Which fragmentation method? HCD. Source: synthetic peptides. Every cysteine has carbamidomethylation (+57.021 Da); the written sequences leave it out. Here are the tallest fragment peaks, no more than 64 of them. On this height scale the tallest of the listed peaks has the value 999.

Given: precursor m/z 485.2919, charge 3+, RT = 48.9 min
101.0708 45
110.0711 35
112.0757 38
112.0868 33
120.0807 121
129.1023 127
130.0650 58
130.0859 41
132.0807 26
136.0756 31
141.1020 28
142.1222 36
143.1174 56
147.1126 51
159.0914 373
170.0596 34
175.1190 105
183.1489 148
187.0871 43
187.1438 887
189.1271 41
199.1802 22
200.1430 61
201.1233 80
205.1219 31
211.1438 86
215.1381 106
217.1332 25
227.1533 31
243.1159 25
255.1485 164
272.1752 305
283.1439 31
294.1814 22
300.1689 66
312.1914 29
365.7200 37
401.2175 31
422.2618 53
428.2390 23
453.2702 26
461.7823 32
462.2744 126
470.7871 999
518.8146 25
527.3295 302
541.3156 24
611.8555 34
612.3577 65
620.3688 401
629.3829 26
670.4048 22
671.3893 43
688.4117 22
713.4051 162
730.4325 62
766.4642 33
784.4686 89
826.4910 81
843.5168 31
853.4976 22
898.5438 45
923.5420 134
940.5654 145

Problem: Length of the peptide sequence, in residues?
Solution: A total of 12 residues.

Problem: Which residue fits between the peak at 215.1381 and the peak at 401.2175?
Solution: The spacing comes out at 186.0794. That corresponds to tryptophan (W), residue mass 186.0793.

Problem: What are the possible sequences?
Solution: TLWLPLTALRNR (99%)

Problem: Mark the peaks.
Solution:
mz,ion
112.0868,imm(R-NH3)
159.0914,imm(W)
175.1190,y1
183.1489,int(LP-CO)
187.1438,a2
211.1438,int(LP)
215.1381,b2
272.1752,int(LW-CO)
294.1814,int(PLT-H2O)
300.1689,int(LW)
312.1914,int(PLT)
365.7200,y6(2+)
401.2175,b3
422.2618,y7(2+)
428.2390,y3-NH3
461.7823,y8-H2O(2+)
462.2744,y8-NH3(2+)
470.7871,y8(2+)
518.8146,y9-NH3(2+)
527.3295,y9(2+)
541.3156,y4-NH3
611.8555,y10-NH3(2+)
612.3577,y5-NH3
620.3688,y10(2+)
629.3829,y5
713.4051,y6-NH3
730.4325,y6
826.4910,y7-NH3
843.5168,y7
923.5420,y8-NH3
940.5654,y8